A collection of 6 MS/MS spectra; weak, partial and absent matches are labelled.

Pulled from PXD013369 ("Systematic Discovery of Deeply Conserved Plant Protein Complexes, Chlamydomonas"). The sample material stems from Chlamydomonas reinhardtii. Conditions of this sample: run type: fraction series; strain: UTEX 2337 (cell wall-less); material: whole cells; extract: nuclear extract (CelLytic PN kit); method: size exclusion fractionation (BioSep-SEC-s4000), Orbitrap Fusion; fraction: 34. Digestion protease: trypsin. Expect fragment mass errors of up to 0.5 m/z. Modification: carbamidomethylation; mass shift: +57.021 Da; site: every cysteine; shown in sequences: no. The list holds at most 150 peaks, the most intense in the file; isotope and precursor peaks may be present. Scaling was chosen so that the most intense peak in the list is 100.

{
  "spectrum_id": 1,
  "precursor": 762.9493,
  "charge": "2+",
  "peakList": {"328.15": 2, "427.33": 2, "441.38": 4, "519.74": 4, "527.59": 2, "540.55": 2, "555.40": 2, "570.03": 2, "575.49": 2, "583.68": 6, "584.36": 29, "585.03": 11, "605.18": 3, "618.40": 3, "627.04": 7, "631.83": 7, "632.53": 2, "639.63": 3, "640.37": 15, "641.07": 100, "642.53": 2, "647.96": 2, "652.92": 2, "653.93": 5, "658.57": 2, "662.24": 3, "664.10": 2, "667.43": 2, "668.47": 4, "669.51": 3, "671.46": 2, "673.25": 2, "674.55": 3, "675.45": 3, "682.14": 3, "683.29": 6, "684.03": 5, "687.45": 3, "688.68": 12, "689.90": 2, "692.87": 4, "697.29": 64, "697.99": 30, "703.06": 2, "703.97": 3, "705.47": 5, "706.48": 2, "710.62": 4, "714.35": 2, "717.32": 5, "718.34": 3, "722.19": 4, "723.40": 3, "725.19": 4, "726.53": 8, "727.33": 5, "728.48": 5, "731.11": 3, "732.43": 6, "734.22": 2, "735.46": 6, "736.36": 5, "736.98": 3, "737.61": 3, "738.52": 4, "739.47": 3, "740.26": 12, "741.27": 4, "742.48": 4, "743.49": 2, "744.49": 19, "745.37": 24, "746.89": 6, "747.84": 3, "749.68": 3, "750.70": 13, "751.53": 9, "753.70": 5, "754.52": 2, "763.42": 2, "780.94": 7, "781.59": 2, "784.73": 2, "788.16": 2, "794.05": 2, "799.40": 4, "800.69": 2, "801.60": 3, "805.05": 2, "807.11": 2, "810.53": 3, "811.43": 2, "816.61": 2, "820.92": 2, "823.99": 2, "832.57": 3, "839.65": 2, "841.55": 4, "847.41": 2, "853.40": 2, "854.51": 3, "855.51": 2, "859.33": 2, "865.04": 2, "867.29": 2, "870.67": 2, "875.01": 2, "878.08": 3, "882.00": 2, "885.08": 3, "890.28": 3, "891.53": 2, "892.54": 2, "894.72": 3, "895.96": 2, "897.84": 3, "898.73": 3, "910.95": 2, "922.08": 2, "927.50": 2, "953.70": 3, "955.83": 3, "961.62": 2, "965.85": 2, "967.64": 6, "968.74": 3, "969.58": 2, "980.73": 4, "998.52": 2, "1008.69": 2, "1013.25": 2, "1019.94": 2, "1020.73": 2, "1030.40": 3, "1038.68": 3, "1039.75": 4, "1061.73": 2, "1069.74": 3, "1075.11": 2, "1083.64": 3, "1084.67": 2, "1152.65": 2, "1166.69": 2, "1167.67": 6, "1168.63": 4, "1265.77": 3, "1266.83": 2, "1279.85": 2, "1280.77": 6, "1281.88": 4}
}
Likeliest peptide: KGAALN[Deamidated]AVQIAELLL, 0.80; or another sequence or form, 0.20
Fragment annotation:
441.38 b5
584.36 b12(2+)
641.07 b13(2+)
671.46 y6
688.68 b14-H2O(2+)
697.29 b14(2+)
726.53 b8
854.51 b9
855.51 b9+i
967.64 b10
968.74 b10+i
1038.68 b11
1167.67 b12
1168.63 b12+i
1280.77 b13
1281.88 b13+i

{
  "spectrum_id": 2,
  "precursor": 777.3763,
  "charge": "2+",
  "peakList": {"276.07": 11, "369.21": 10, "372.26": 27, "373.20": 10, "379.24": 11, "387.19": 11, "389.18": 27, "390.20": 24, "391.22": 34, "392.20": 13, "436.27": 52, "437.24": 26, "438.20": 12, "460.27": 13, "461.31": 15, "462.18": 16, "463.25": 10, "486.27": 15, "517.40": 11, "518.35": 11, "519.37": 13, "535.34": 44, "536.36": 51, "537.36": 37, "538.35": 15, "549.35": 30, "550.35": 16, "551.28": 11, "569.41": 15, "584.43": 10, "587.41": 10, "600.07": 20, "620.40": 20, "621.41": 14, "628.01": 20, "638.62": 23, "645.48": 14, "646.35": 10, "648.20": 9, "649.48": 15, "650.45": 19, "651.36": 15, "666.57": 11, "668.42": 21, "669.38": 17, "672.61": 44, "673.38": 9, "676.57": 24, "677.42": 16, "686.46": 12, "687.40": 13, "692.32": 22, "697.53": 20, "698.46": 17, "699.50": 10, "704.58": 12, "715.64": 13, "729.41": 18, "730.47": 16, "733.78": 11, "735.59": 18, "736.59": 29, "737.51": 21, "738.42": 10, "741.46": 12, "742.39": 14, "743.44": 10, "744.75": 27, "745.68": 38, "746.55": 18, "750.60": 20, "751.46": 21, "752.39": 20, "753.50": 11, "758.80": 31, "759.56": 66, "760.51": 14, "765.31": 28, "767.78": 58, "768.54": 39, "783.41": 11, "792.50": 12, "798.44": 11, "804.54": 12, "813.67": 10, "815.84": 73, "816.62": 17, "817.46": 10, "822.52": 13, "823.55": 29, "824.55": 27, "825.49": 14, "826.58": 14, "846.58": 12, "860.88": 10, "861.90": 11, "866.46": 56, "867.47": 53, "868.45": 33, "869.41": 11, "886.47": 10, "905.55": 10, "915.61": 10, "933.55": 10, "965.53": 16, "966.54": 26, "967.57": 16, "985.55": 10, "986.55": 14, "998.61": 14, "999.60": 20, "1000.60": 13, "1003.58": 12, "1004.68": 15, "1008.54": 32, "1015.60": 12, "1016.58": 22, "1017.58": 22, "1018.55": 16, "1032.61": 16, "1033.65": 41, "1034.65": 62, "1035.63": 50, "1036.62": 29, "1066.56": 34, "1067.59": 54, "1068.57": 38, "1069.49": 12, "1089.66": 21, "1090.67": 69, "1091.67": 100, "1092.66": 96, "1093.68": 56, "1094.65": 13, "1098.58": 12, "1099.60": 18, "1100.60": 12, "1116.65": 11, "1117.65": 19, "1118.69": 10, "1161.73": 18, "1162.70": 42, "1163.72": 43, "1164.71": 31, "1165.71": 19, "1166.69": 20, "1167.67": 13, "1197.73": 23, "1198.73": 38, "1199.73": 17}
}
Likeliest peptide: SLGEVTVDMAIGGM[Oxidation]R at M+2, 0.90
Chemical formula: C63H110N18O23S2 | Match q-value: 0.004
Fragment annotation:
369.21 b4-H2O
379.24 y3
387.19 b4
436.27 y4
486.27 b5
549.35 y5
587.41 b6
620.40 y6
686.46 b7
751.46 y7
767.78 precursor-H2O(2+)
783.41 b8-H2O
866.46 y8
965.53 y9
1003.58 b10
1066.56 y10
1098.58 b11-H2O
1116.65 b11

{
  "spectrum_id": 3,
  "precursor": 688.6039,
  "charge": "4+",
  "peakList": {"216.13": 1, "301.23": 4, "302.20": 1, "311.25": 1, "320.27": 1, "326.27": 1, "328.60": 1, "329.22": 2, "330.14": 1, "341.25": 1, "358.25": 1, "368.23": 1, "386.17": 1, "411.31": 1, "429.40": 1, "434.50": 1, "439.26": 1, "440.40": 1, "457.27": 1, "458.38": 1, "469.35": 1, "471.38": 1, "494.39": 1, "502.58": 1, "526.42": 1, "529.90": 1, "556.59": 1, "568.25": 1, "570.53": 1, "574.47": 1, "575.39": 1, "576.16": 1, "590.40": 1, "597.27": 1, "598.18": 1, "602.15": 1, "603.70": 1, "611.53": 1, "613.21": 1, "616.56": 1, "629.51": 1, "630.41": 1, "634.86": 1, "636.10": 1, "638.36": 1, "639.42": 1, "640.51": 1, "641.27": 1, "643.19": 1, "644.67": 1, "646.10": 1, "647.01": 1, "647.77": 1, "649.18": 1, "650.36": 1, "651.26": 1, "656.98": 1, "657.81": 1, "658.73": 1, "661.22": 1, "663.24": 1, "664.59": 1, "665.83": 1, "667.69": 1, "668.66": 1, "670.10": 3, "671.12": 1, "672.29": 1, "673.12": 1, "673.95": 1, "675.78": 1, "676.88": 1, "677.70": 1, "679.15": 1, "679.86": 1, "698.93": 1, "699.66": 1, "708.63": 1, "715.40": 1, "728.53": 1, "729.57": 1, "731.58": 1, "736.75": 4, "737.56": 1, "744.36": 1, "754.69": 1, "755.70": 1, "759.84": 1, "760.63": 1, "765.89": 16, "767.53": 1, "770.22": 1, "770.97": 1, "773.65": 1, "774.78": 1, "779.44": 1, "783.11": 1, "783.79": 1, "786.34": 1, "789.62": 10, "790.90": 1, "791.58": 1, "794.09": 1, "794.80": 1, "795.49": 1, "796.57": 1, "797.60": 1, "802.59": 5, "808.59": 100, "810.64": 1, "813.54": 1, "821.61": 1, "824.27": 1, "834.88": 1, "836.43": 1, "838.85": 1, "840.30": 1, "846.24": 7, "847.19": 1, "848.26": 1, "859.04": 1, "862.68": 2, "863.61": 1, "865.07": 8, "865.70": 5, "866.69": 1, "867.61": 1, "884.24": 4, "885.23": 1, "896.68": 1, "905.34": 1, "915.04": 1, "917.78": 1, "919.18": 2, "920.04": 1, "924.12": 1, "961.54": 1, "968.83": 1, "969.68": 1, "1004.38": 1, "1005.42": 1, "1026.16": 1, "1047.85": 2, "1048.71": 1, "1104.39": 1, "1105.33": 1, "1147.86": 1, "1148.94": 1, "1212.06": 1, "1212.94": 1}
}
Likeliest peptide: TGGIGASLSAVIHESLFNELDHEVVR at M+1, 0.85; or another sequence or form, 0.15
Chemical formula: C120H192N34O40 | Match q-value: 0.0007
Fragment annotation:
301.23 a4
670.10 y17(3+)
736.75 y19(3+)
765.89 y20(3+)
865.07 y24(3+)
884.24 y25(3+)

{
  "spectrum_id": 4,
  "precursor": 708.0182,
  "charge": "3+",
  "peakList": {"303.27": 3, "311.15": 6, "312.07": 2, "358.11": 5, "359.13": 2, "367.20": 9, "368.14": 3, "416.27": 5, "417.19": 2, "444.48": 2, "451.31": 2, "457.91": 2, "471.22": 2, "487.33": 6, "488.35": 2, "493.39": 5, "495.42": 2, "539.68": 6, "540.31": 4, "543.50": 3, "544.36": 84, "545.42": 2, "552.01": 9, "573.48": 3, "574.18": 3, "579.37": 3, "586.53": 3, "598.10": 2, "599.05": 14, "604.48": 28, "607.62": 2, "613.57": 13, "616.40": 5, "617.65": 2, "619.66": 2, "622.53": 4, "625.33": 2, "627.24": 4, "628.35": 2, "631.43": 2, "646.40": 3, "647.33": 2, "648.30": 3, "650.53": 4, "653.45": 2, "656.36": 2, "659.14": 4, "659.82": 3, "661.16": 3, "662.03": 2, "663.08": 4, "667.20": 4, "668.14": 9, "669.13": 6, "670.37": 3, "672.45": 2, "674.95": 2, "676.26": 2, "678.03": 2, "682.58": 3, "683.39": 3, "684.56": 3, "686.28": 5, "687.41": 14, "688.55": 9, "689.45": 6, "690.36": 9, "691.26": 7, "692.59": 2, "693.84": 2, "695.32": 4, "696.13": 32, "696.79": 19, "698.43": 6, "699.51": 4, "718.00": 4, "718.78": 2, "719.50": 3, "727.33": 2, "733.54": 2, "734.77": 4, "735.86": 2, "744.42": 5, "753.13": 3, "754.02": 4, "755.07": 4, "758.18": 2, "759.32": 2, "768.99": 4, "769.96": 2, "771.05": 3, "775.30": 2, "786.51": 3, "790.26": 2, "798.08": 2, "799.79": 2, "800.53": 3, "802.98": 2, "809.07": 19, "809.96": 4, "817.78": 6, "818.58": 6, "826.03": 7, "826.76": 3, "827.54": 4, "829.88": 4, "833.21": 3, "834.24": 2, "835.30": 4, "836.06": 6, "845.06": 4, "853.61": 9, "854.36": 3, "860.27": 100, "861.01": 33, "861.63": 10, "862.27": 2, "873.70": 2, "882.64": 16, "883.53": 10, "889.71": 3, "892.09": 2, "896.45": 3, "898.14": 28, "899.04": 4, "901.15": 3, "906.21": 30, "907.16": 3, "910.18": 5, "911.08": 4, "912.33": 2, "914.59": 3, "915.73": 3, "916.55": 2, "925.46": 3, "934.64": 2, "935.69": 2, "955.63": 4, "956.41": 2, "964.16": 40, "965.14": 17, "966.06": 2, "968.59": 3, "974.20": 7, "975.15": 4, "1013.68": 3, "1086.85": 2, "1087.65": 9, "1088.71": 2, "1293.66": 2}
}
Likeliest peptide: RATGSTTSSTQEQVAEALQR at M+1, 0.99
Chemical formula: C84H145N29O35 | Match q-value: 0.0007
Fragment annotation:
303.27 y2
416.27 y3
417.19 y3+i
487.33 y4
488.35 y4+i
604.48 b12(2+)
616.40 y5
668.14 b13(2+)
687.41 y6
786.51 y7
809.07 b16-H2O(2+)
853.61 b17(2+)
914.59 y8

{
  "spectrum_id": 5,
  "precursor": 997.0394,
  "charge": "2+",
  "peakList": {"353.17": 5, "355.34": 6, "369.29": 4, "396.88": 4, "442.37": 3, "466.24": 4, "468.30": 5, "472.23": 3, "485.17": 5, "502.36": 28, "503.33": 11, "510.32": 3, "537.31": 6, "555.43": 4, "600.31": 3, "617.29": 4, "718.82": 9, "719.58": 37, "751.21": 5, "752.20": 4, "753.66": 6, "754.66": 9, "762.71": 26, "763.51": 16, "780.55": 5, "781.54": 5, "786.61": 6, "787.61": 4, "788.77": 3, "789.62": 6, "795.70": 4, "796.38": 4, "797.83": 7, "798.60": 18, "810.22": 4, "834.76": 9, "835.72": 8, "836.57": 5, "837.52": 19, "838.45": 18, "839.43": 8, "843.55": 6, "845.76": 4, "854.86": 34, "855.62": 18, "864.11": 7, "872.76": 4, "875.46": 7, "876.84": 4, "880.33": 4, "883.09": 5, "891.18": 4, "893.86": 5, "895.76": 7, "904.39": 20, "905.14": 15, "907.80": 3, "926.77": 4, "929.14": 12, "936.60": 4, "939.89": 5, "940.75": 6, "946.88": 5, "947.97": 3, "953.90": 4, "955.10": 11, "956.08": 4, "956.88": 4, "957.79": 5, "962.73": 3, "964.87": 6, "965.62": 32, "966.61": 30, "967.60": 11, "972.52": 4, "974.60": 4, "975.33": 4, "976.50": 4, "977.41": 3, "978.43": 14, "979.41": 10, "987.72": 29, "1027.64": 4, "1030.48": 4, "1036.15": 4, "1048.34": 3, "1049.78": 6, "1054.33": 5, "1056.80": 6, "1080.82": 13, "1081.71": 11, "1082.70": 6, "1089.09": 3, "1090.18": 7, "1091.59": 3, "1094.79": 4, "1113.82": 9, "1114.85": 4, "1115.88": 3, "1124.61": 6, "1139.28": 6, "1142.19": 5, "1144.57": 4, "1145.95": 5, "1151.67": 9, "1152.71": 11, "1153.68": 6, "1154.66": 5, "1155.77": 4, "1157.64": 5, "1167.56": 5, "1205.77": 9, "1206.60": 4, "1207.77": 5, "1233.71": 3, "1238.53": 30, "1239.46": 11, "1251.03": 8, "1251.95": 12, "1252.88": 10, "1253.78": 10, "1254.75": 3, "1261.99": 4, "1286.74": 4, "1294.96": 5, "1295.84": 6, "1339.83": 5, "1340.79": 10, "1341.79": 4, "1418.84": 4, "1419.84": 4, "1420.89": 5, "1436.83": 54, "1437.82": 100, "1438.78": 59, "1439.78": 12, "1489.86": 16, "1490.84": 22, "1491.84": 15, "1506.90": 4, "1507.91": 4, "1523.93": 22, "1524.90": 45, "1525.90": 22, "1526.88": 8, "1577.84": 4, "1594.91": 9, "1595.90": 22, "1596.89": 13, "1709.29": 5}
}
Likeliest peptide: LAVLASPSTADKGYDLTIR at M+2, 0.99
Chemical formula: C88H147N23O29 | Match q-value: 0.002
Fragment annotation:
369.29 a4
468.30 b5
502.36 y4
503.33 y4+i
555.43 b6
762.71 y14(2+)
780.55 y6
837.52 y7
854.86 y16(2+)
904.39 y17(2+)
965.62 y8
1151.67 y10
1339.83 y12
1418.84 y13-H2O
1436.83 y13
1489.86 b15
1523.93 y14
1577.84 y15-NH3
1594.91 y15

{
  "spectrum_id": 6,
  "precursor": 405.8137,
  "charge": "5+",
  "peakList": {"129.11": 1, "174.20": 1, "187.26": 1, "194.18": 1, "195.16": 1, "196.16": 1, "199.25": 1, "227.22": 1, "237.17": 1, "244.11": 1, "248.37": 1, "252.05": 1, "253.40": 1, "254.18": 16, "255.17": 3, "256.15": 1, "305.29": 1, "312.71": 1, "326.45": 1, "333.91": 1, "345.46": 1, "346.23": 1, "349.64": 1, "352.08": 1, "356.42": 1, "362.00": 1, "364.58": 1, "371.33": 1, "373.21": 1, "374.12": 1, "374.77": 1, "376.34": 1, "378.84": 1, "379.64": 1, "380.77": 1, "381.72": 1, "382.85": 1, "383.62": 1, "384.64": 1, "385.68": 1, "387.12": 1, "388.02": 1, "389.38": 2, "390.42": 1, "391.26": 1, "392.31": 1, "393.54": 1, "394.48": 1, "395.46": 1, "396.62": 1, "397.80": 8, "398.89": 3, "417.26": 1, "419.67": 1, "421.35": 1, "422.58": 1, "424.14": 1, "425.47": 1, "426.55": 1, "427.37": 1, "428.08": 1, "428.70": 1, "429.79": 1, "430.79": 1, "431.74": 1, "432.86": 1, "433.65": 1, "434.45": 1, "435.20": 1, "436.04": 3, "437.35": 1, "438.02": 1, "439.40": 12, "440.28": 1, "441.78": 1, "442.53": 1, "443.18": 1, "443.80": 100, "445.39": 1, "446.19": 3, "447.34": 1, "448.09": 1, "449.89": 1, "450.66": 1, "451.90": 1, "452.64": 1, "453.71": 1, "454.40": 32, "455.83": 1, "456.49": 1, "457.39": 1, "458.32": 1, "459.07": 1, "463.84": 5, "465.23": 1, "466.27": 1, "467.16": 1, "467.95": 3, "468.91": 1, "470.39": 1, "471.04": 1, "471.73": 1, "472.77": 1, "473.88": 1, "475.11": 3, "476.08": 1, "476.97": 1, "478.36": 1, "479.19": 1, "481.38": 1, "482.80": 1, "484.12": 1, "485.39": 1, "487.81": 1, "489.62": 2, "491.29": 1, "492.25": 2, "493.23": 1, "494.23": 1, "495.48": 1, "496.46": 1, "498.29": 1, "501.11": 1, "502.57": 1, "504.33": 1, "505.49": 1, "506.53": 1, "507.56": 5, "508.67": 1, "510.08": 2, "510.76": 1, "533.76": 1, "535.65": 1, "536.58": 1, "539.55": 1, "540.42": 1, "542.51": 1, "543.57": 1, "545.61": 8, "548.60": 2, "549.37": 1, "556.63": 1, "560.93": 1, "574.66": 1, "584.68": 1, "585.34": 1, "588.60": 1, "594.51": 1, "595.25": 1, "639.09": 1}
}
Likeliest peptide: unknown